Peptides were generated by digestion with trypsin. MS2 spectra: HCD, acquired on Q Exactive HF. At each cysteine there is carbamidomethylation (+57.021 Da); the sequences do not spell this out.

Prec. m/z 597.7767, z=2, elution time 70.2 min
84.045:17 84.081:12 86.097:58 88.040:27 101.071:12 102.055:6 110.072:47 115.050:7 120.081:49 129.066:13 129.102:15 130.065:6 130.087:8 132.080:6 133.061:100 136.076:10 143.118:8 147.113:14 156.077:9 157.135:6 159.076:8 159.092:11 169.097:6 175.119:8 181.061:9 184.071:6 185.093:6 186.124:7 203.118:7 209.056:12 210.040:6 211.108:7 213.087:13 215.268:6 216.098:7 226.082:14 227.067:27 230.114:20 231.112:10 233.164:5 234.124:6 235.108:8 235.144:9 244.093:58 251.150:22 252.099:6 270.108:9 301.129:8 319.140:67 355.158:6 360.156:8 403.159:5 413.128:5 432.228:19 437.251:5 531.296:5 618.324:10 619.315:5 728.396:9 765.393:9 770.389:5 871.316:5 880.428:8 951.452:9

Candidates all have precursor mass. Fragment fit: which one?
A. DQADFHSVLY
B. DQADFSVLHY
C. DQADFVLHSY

B, DQADFSVLHY.

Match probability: 99%
Assigned peaks: imm Q-NH3 at 84.045; imm L/I at 86.097; a1 at 88.040; imm Q at 101.071; imm H at 110.072; imm F at 120.081; imm Y at 136.076; a2 at 216.098; b2-H2O at 226.082; b2-NH3 at 227.067; int(FS) at 235.108; b2 at 244.093; int(LH) at 251.150; y2-H2O at 301.129; y2 at 319.140; b4-NH3 at 413.128; y3 at 432.228; int(SVLH) at 437.251; y4 at 531.296; y5 at 618.324; y6 at 765.393; y7 at 880.428; y8 at 951.452